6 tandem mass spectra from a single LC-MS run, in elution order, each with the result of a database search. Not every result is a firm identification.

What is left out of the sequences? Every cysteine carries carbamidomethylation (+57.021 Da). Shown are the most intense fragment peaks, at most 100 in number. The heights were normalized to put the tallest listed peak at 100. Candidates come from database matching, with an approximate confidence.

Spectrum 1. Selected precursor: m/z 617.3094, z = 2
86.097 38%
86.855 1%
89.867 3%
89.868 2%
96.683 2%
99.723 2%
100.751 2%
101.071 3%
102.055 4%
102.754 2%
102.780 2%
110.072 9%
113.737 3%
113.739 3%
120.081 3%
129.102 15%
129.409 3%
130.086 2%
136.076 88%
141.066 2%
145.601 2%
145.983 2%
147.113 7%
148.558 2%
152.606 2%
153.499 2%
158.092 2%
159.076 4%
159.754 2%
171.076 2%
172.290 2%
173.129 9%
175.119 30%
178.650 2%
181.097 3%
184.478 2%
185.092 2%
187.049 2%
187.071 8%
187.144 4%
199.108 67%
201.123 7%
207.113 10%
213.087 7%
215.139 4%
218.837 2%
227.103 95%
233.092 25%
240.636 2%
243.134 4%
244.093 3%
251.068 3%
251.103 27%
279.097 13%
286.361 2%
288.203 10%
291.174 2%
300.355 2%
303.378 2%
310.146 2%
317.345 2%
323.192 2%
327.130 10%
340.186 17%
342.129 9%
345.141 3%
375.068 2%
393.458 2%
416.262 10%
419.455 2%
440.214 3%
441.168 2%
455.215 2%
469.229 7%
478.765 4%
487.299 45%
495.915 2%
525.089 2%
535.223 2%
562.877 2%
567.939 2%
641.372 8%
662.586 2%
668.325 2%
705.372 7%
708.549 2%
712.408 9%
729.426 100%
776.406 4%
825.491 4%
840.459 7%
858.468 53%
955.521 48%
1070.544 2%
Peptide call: no reliable match

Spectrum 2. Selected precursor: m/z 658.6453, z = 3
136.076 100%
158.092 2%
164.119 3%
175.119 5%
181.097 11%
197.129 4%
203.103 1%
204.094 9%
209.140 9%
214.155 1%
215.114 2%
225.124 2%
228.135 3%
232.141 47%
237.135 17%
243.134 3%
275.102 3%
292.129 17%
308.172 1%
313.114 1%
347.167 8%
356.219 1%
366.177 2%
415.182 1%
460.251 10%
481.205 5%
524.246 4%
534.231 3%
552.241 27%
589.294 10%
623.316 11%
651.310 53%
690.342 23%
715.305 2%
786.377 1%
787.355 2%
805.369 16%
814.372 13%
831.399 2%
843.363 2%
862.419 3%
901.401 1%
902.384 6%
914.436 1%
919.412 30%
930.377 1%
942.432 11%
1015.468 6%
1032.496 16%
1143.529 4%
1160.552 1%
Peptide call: no peptide assigned

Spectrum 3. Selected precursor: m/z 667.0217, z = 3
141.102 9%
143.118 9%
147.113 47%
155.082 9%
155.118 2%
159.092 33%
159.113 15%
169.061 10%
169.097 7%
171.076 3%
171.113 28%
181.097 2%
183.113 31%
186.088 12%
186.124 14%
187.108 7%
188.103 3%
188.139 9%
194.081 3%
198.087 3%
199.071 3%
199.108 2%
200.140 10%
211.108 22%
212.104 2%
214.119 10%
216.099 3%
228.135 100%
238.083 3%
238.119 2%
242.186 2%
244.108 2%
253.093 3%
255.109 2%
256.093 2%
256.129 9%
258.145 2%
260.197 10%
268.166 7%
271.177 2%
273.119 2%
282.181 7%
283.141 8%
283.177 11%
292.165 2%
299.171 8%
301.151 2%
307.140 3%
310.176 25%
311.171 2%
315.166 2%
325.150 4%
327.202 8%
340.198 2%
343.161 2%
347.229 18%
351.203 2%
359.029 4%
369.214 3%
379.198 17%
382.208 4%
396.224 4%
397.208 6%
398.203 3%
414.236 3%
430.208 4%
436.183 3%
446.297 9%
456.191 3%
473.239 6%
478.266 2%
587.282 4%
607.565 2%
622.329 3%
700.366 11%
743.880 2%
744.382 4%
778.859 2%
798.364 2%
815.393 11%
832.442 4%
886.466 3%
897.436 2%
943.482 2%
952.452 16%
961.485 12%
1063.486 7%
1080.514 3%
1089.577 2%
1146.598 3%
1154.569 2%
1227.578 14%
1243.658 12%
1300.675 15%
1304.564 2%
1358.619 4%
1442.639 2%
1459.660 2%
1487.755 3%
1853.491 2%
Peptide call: no peptide assigned

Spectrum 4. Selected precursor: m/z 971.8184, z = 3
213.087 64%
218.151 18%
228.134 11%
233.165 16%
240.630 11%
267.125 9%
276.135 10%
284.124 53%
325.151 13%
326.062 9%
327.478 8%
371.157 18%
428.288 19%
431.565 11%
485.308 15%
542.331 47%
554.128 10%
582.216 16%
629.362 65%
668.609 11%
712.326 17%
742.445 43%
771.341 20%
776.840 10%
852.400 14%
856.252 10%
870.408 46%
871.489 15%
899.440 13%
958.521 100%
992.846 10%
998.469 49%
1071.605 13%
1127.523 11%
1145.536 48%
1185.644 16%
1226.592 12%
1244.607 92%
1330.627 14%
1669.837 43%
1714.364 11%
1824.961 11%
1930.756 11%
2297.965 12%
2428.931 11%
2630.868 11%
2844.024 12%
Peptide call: FLNN[Deamidated]GHSVQFVPDASNNLSELSGGPLAK - 0.85; else FLN[Deamidated]NGHSVQFVPDASNNLSELSGGPLAK - 0.15
Share of listed intensity explained: 77%
Order not shown by the fragments: F1-S7, P12-N16, P25-L26, A27-K28
Explained peaks (best match):
m/z 218.151: y2 +AK
m/z 428.288: y4 +PL
m/z 485.308: y5 +G
m/z 542.331: y6 +G
m/z 629.362: y7 +S
m/z 742.445: y8 +L
m/z 871.489: y9 +E
m/z 958.521: y10 +S
m/z 1071.605: y11 +L
m/z 1185.644: y12 +N
m/z 1669.837: y17
m/z 771.341: b7
m/z 870.408: b8 +V
m/z 998.469: b9 +Q
m/z 1145.536: b10 +F
m/z 1244.607: b11 +V
m/z 852.400: b8-H2O
m/z 1127.523: b10-H2O
m/z 1226.592: b11-H2O
m/z 233.165: a2
m/z 213.087: PD internal
m/z 228.134: LN internal
m/z 276.135: QF internal
m/z 284.124: PDA internal
m/z 371.157: PDAS internal

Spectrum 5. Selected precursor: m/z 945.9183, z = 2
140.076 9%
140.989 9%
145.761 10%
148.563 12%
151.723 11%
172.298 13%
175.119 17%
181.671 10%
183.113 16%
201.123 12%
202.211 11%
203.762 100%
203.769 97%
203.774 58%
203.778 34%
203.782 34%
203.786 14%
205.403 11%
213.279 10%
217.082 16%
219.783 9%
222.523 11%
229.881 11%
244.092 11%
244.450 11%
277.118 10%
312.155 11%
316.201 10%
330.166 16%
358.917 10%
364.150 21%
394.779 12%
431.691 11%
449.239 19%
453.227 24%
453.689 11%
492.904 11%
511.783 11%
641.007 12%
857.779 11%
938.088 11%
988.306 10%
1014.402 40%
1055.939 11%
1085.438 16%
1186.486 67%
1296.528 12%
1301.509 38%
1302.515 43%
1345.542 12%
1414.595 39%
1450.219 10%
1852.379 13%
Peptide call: ISEFLDTAGEMD[Methyl]DMFR - 0.35; else ISEFLDTAGEMDD[Methyl]MFR - 0.35; else ISEFLDTAGE[Methyl]MDDMFR - 0.15
Explained peaks (best match):
m/z 175.119: y1 +R
m/z 453.227: y3 +MF
m/z 1014.402: y8
m/z 1085.438: y9 +A
m/z 1186.486: y10 +T
m/z 1301.509: y11 +D
m/z 1414.595: y12 +L
m/z 201.123: b2 +IS
m/z 330.166: b3 +E
m/z 183.113: b2-H2O
m/z 312.155: b3-H2O
m/z 364.150: SEF internal
m/z 1302.515: y11 13C

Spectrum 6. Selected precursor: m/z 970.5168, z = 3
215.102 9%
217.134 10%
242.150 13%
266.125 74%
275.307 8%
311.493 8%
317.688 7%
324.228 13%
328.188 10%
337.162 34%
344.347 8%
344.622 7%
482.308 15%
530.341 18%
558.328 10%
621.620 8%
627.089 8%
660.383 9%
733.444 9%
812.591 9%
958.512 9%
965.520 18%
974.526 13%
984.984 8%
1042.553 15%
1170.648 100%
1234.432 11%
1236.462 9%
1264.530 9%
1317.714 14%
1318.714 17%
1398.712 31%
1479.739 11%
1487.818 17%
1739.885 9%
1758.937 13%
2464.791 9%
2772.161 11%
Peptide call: GHAAPILYAAWAEAGLFPVSELDNLRK - 0.90
Share of listed intensity explained: 62%
Order not shown by the fragments: G1-A3, P5-L7, Y8-A10, A12-A14, P18-V19, S20-D23, N24-K27
Explained peaks:
m/z 530.341: y4
m/z 974.526: y8
m/z 1170.648: y10 +PV
m/z 1317.714: y11 +F
m/z 1487.818: y13 +GL
m/z 1758.937: y16 +AEA
m/z 266.125: b3 +GHA
m/z 337.162: b4 +A
m/z 660.383: b7 +PIL
m/z 965.520: b10 +YAA
m/z 1479.739: b15
m/z 1739.885: b17 +LF
m/z 242.150: AGL internal
m/z 324.228: PIL internal
m/z 558.328: PILYA internal
m/z 1318.714: y11 13C

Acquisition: The protease used was trypsin. The data come from Q Exactive.